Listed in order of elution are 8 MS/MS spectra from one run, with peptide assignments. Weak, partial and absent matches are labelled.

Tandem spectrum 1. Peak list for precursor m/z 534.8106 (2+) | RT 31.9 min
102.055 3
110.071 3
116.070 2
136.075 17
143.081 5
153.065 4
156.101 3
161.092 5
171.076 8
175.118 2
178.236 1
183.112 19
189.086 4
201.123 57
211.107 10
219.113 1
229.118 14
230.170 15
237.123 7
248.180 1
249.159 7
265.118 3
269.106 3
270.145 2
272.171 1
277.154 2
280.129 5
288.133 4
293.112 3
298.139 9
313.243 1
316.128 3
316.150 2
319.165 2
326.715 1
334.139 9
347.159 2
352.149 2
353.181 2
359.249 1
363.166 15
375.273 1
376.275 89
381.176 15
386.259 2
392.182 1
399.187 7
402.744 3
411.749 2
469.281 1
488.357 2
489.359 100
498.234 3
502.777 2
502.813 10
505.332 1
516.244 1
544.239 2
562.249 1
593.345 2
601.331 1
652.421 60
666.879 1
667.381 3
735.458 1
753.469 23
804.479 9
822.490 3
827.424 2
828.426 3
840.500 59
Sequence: EVSTYIK(+229.16)
How sure: 99%
Alternatives: none in contention
Molecular formula: C46[13C]4H82N9[15N]O15
From protein: Elongation factor 1-alpha 1 (EEF1A1, Q66RN5)
Residues: 173-179
Order taken from the database: E1-V2
What each peak is:
* 102.055 = a1
* 136.075 = immonium Y
* 161.092 = ST-28 internal
* 171.076 = ST-18 internal
* 189.086 = ST internal
* 201.123 = a2
* 211.107 = b2-18
* 229.118 = b2
* 230.170 = whole tag
* 237.123 = TY-28 internal
* 249.159 = YI-28 internal
* 265.118 = TY internal
* 277.154 = YI internal
* 298.139 = b3-18
* 316.150 = b3
* 334.139 = STY-18 internal
* 352.149 = STY internal
* 359.249 = y1-17
* 376.275 = y1
* 399.187 = b4-18
* 411.749 = y5-18^2
* 489.359 = y2
* 562.249 = b5-18
* 652.421 = y3
* 735.458 = y4-18
* 753.469 = y4
* 822.490 = y5-18
* 840.500 = y5

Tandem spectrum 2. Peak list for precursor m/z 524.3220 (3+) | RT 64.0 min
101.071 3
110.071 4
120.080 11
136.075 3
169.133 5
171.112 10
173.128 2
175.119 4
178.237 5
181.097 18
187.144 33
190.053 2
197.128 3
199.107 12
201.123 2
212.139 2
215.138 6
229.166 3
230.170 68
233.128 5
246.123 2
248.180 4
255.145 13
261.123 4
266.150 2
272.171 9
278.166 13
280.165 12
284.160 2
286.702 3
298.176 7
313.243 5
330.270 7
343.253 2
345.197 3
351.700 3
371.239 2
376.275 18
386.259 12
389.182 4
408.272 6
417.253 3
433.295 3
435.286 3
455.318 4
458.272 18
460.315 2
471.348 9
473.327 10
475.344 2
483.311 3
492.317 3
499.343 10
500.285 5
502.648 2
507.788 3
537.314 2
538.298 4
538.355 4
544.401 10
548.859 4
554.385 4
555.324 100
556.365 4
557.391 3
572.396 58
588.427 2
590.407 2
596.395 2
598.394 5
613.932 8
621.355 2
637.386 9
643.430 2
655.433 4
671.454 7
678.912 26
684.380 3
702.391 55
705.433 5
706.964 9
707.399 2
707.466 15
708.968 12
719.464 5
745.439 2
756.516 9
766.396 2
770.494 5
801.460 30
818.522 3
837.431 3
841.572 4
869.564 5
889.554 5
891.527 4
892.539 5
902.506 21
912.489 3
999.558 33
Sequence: TLK(+229.16)PTVFPSVPR
How sure: 99%
Alternatives: none in contention
Molecular formula: C71[13C]4H124N17[15N]O18
From protein: Long-chain-fatty-acid--CoA ligase (ACSL5, A0ABI7W132)
Residues: 395-406
Order taken from the database: T1-L2
What each peak is:
* 120.080 = immonium F
* 171.112 = PT-28 internal
* 173.128 = TV-28 internal
* 175.119 = y1
* 181.097 = PT-18 internal
* 187.144 = a2
* 197.128 = b2-18
* 199.107 = PT internal
* 201.123 = TV internal
* 215.138 = b2
* 230.170 = whole tag
* 255.145 = y2-17
* 266.150 = PSV-18 internal
* 272.171 = y2
* 278.166 = y5^2
* 280.165 = PTV-18 internal
* 284.160 = PSV internal
* 286.702 = b3^2
* 298.176 = PTV internal
* 351.700 = y6^2
* 371.239 = y3
* 435.286 = b6^2
* 455.318 = K(+229.16)P internal
* 458.272 = y4
* 471.348 = LK(+229.16) internal
* 500.285 = y9^2
* 537.314 = y5-18
* 538.298 = y5-17
* 538.355 = K(+229.16)PT-18 internal
* 544.401 = a3
* 554.385 = b3-18
* 555.324 = y5
* 556.365 = K(+229.16)PT internal
* 572.396 = b3
* 655.433 = K(+229.16)PTV internal
* 678.912 = y10^2
* 684.380 = y6-18
* 702.391 = y6
* 770.494 = b5
* 801.460 = y7
* 841.572 = a6
* 869.564 = b6
* 902.506 = y8
* 999.558 = y9

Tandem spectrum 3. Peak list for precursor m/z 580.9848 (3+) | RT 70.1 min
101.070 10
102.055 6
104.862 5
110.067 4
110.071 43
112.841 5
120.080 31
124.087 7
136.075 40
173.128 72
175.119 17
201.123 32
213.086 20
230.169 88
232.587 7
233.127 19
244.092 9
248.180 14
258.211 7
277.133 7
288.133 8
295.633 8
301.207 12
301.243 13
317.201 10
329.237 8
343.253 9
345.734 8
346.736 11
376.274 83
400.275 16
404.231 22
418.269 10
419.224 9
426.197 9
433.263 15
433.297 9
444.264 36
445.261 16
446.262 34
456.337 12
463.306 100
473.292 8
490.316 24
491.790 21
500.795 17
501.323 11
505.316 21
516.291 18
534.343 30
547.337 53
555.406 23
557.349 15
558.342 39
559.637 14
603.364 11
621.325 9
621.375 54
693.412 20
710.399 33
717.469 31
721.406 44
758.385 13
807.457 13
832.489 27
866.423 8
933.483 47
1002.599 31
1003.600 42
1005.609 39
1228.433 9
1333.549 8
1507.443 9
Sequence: (+229.16)-AVTGYPDPYGGGK(+229.16) selected as M+1
How sure: 99%
Alternatives: none in contention
Molecular formula: C74[13C]8H124N16[15N]2O23
From protein: Epiplakin 1 (EPPK1, A0ABI7VST6)
Residues: 121-133
Order taken from the database: P6-D7
What each peak is:
* 136.075 = immonium Y
* 230.169 = whole tag
* 301.207 = b1
* 376.274 = y1
* 400.275 = b2
* 404.231 = y6^2
* 433.297 = y2
* 473.292 = y3-17
* 490.316 = y3
* 501.323 = b3
* 547.337 = y4
* 558.342 = b4
* 693.412 = a5
* 710.399 = y5
* 721.406 = b5
* 807.457 = y6
* 933.483 = b7

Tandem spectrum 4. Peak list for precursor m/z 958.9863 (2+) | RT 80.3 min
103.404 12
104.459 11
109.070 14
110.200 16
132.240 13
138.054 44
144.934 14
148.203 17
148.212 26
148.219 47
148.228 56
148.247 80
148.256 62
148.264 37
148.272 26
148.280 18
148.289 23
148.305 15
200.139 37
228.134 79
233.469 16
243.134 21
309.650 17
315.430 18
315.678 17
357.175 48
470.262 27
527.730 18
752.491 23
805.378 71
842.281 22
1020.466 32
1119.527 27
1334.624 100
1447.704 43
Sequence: NLELLGGTVTNPGGSGTSSR
How sure: 90%
Alternatives: none in contention
Molecular formula: C78H133N25O31
From protein: Syntaxin binding protein 2 (STXBP2, A0ABI8ABW8)
Residues: 451-470
Order taken from the database: N1-L2, G6-T8, T10-N11, P12-R20
What each peak is:
* 200.139 = a2
* 228.134 = b2
* 243.134 = LE internal
* 357.175 = b3
* 470.262 = b4
* 805.378 = y9
* 1020.466 = y11
* 1119.527 = y12
* 1334.624 = y15
* 1447.704 = y16

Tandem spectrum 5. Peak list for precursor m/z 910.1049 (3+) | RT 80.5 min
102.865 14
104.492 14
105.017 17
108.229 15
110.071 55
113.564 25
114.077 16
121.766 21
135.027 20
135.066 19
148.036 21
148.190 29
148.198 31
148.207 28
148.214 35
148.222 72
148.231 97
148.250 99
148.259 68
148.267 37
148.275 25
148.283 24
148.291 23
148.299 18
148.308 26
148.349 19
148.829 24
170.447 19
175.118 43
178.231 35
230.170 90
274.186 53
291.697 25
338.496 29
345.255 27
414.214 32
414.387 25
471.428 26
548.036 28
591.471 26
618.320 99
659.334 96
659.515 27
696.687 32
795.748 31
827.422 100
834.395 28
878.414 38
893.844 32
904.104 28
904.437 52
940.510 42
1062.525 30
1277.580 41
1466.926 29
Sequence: (+229.16)-WENPALGTESHTDSLQN(+0.98)GSAEVR
How sure: 85%
Alternatives: none in contention
Molecular formula: C112[13C]4H179N32[15N]O43
From protein: LIM zinc-binding domain-containing protein (LIMA1, A0ABI8ABU0)
Residues: 96-118
Order taken from the database: W1-N3, P4-A5, G7-D13, S14-N17, G18-E21
What each peak is:
* 110.071 = immonium H
* 175.118 = y1
* 230.170 = whole tag
* 274.186 = y2
* 618.320 = y6
* 659.334 = b3
* 827.422 = b5
* 834.395 = b13^2
* 904.104 = precursor-18^3
* 904.437 = precursor-18^3 iso1
* 940.510 = b6

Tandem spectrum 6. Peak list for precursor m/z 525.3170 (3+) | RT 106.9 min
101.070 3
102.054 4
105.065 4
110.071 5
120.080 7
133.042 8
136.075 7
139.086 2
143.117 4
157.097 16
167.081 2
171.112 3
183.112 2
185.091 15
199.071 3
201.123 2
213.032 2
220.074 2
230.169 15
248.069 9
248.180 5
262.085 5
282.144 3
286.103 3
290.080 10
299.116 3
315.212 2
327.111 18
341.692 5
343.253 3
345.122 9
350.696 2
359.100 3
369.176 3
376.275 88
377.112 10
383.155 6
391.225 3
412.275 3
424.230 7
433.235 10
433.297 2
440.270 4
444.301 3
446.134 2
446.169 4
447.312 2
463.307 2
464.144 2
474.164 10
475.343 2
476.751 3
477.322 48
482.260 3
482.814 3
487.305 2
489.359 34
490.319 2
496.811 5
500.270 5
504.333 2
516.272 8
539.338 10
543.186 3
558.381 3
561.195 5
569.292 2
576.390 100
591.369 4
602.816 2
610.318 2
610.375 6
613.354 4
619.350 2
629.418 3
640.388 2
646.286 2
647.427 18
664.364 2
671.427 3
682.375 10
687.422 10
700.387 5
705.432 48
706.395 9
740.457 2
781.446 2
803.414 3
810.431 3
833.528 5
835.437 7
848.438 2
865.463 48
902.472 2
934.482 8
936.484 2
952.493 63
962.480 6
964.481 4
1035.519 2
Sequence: GAPTTSLISVAVTK(+229.16)
How sure: 90%
Alternatives: none in contention
Molecular formula: C67[13C]4H125N16[15N]O22
From protein: aldehyde dehydrogenase (NAD(+)) (ALDH7A1, A0ABI7ZYH5)
Residues: 294-307
Order taken from the database: G1-I8, S9-V10
What each peak is:
* 101.070 = a2
* 230.169 = whole tag
* 315.212 = y4-18^2
* 376.275 = y1
* 477.322 = y2
* 500.270 = PTTSL internal
* 558.381 = y3-18
* 576.390 = y3
* 610.318 = b7-18
* 613.354 = PTTSLI internal
* 629.418 = y4-18
* 647.427 = y4
* 810.431 = b9-18
* 833.528 = y6

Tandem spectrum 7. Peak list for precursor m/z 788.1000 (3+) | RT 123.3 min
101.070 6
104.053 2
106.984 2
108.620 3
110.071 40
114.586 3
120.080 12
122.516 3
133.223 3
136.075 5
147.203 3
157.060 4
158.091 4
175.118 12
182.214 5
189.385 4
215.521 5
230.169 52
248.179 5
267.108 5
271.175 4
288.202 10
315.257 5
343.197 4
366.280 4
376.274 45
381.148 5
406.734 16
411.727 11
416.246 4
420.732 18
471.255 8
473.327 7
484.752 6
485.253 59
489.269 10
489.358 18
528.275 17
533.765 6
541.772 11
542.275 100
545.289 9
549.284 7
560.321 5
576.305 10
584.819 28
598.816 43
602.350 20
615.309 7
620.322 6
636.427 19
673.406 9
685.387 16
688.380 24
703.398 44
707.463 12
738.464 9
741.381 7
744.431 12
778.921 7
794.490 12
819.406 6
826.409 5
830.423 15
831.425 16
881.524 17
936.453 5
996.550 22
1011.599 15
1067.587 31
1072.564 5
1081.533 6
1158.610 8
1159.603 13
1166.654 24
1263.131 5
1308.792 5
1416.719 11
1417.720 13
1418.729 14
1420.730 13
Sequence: (+229.16)-GAMLTHENIVAN(+0.98)SSAFLK(+229.16)
How sure: 99%
Alternatives: none in contention
Molecular formula: C99[13C]8H174N24[15N]2O31S
From protein: Long-chain-fatty-acid--CoA ligase (ACSL5, A0ABI7W132)
Residues: 323-340
Order taken from the database: G1-M3
What each peak is:
* 104.053 = immonium M
* 110.071 = immonium H
* 120.080 = immonium F
* 230.169 = whole tag
* 267.108 = HE internal
* 376.274 = y1
* 381.148 = HEN internal
* 411.727 = b6-18^2
* 420.732 = b6^2
* 471.255 = b3-18
* 485.253 = b7^2
* 489.269 = b3
* 489.358 = y2
* 533.765 = b8-17^2
* 542.275 = b8^2
* 598.816 = b9^2
* 602.350 = b4
* 636.427 = y3
* 685.387 = b5-18
* 703.398 = b5
* 707.463 = y4
* 741.381 = b12^2
* 794.490 = y5
* 819.406 = b14-18^2
* 881.524 = y6
* 996.550 = y7
* 1067.587 = y8
* 1166.654 = y9

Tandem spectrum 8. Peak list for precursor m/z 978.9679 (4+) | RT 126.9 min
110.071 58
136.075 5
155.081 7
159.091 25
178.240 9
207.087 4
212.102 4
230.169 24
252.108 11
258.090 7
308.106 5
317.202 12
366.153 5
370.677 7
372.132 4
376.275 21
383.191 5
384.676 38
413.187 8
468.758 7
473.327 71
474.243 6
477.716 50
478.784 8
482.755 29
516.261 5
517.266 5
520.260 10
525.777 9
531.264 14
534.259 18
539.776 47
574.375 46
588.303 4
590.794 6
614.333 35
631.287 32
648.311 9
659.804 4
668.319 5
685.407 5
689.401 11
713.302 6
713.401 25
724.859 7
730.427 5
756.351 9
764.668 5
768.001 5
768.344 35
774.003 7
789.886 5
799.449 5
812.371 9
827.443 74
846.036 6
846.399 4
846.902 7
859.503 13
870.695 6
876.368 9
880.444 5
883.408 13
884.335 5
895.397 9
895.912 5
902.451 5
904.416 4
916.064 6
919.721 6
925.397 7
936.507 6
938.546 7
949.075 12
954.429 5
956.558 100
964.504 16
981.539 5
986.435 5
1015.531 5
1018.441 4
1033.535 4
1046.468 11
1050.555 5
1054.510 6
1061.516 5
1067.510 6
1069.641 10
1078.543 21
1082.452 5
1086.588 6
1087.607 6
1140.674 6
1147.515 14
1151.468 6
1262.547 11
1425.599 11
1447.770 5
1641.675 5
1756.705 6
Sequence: (+229.16)-SPAEVNHNPC(+57.02)LENN(+0.98)GGC(+57.02)THFC(+57.02)FALPGLDTPK(+229.16)
How sure: 80%
Alternatives: (+229.16)-SPAEVNHNPC(+57.02)LEN(+0.98)NGGC(+57.02)THFC(+57.02)FALPGLDTPK(+229.16), probability 10%
The site of the modification is ambiguous.
From protein: EGF-like domain-containing protein (LRP2, A0ABI8A380)
Residues: 2338-2368
What each peak is for the first candidate:
* 110.071 = immonium H
* 155.081 = PG internal
* 212.102 = NP internal
* 230.169 = whole tag
* 252.108 = NH internal
* 258.090 = PC(+57.02) internal
* 308.106 = FC(+57.02) internal
* 317.202 = b1
* 366.153 = NHN internal
* 372.132 = NPC(+57.02) internal
* 376.275 = y1
* 383.191 = PGLD internal
* 473.327 = y2
* 474.243 = b7-17^2
* 478.784 = y7^2
* 482.755 = b7^2
* 531.264 = b8-17^2
* 539.776 = b8^2
* 574.375 = y3
* 588.303 = b9^2
* 614.333 = b4
* 648.311 = PAEVNH internal
* 659.804 = b10-17^2
* 668.319 = b10^2
* 685.407 = a5
* 689.401 = y4
* 713.401 = b5
* 724.859 = b11^2
* 799.449 = a6
* 827.443 = b6
* 846.399 = b13^2
* 846.902 = b13^2 iso1
* 859.503 = y6
* 895.397 = b14-17^2
* 936.507 = a7
* 938.546 = y7-18
* 956.558 = y7
* 964.504 = b7
* 986.435 = b24^3
* 1050.555 = a8
* 1061.516 = b8-17
* 1069.641 = y8
* 1078.543 = b8
* 1140.674 = y9
* 1147.515 = b29^3
* 1447.770 = y11

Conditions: The material is from Felis catus. Recorded for this sample: material: kidney cortex. Protease used: trypsin. Which instrument? Orbitrap Fusion Lumos.